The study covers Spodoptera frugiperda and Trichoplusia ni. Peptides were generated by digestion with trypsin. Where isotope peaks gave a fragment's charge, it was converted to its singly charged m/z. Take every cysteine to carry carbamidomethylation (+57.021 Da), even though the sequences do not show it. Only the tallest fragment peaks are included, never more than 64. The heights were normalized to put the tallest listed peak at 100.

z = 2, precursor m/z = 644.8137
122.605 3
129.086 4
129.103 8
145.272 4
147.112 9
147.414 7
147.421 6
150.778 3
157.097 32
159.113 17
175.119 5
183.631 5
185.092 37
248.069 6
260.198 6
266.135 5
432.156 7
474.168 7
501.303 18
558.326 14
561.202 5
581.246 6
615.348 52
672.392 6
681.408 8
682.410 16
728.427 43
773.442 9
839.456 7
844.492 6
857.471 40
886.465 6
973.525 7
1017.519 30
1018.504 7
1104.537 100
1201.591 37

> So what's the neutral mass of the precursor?
Take the m/z, subtract 1.00728, multiply what remains by 2, and you get 1287.613 Da.

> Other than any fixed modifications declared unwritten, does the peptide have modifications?
Nope.

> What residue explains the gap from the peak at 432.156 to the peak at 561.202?
The interval measures 129.046 and matches glutamate (E), residue mass 129.043.

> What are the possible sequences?
- SPSCELGGPGSLK (confident, 99%)

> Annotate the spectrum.
y11 = 1104.537, y7 = 615.348, y8 = 728.427, y9 = 857.471, y12 = 1201.591, b2 = 185.092, a2 = 157.097, y5 = 501.303, y6 = 558.326, y1 = 147.112, y1-H2O = 129.103, PSCE internal = 474.168, b4 = 432.156, y9-H2O = 839.456, SC internal = 248.069, y2 = 260.198, b5 = 561.202